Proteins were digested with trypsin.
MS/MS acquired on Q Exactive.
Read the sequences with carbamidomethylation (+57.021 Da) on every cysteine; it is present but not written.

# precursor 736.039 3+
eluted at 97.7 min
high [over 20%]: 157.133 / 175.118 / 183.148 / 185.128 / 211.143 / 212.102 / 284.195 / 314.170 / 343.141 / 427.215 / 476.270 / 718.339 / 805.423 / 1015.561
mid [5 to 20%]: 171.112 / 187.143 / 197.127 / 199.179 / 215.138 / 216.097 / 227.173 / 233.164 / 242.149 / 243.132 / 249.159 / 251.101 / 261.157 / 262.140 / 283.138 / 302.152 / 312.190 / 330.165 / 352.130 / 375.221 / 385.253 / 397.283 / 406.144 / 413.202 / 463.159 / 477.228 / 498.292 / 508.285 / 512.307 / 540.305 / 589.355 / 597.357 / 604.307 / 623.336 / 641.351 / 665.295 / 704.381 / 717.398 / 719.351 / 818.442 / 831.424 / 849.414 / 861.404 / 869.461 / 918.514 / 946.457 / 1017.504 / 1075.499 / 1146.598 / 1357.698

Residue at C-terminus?
Lysine, written K.

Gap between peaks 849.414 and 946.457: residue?
The gap comes to 97.043. The residue that fits is proline (P), residue mass 97.053.

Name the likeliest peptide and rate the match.
ALEYMGLAPNMPITDITIDK [0.99]

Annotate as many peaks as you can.
157.133 (a2) | 185.128 (b2) | 242.149 (int. GLA) | 262.140 (y2) | 283.138 (int. APN) | 302.152 (int. MGL) | 312.190 (int. PIT) | 314.170 (b3) | 330.165 (int. ITD) | 343.141 (int. PNM) | 352.130 (int. YMG) | 375.221 (y3) | 427.215 (int. PITD) | 476.270 (y4) | 477.228 (b4) | 508.285 (y9++) | 540.305 (int. PITDI) | 589.355 (y5) | 641.351 (int. PITDIT) | 665.295 (b6) | 704.381 (y6) | 805.423 (y7) | 849.414 (b8) | 918.514 (y8) | 946.457 (b9) | 1015.561 (y9) | 1146.598 (y10) | 1357.698 (y12)